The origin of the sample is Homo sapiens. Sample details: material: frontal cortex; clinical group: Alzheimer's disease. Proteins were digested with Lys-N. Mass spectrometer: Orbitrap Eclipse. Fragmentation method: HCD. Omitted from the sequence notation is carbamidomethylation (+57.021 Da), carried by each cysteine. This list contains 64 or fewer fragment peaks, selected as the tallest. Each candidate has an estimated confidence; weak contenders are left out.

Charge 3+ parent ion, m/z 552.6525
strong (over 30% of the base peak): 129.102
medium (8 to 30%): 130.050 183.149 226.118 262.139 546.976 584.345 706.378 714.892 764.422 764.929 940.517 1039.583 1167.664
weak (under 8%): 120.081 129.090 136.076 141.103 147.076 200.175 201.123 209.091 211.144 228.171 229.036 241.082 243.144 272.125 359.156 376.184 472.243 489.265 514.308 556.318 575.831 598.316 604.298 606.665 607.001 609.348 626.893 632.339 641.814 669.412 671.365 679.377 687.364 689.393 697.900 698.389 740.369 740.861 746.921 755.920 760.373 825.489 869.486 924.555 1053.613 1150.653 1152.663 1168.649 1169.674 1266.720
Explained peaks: 714.892 is y14^2+, 584.345 is b12^2+, 1167.664 is b12, 706.378 is y14-NH3^2+, 764.929 is y15^2+ isotope, 764.422 is y15^2+, 262.139 is y2, 546.976 is precursor-NH3^3+, 755.920 is y15-NH3^2+, 376.184 is y3, 697.900 is b14^2+, 679.377 is y13^2+, 228.171 is b2, 575.831 is b12-NH3^2+, 514.308 is b6, 489.265 is y4, 760.373 is y7, 604.298 is y5, 272.125 is internal-GVD, 141.103 is b3-H2O^2+, 211.144 is b2-NH3, 359.156 is y3-NH3, 472.243 is y4-NH3, 1150.653 is b12-NH3, 200.175 is a2, 689.393 is b14-NH3^2+
Possible peptides: {"KVAGASRIIGVDINKD": 0.99}
Calculated monoisotopic mass: 1654.9366 Da
Matched intensity: 39%
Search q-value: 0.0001
Species: Homo sapiens
Measured neutral mass: 1654.936 Da